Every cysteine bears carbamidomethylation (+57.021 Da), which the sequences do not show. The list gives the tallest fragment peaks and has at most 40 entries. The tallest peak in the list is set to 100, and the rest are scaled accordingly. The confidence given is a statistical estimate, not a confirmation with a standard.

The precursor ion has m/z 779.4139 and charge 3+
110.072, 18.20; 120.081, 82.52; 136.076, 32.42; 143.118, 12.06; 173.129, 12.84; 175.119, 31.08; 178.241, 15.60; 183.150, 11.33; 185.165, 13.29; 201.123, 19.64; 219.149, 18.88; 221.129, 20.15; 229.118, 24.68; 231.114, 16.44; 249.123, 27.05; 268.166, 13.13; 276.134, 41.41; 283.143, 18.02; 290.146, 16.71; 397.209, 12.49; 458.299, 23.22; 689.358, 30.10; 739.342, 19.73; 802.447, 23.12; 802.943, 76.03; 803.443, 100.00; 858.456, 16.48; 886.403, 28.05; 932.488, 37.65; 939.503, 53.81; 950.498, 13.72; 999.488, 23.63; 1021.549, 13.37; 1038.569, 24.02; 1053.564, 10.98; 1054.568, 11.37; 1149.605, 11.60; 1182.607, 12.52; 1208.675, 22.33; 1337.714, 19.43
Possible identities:
* GAFVEVEPGIEGLVHISQLADR [probable]
Calculated monoisotopic mass: 2335.2172 Da
Mass error: +1.1 ppm
Measured neutral mass: 2335.220 Da
Stretches of unproven order: G1-F3, V4-E7, P8-I10, G12-L13, S17-A20
Peak identities: [(803.443, "y_15++ M+1"), (120.081, "imm(F)"), (802.943, "y_15++"), (939.503, "y_8"), (276.134, "b_3"), (175.119, "y_1"), (689.358, "y_6"), (229.118, "int. VE"), (1038.569, "y_9"), (802.447, "y_7"), (1208.675, "y_11"), (201.123, "int. IS"), (1337.714, "y_12"), (110.072, "imm(H)"), (290.146, "y_2"), (858.456, "y_16-H2O++"), (1021.549, "y_9-NH3"), (268.166, "int. PGI"), (173.129, "int. IS-CO"), (397.209, "int. EPGI")]

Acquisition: The sample under study is from Moorella thermoacetica ATCC 39073. Sample conditions: strain: ATCC 39073. Digestion of the proteins employed trypsin. These are HCD spectra acquired on Orbitrap Fusion Lumos.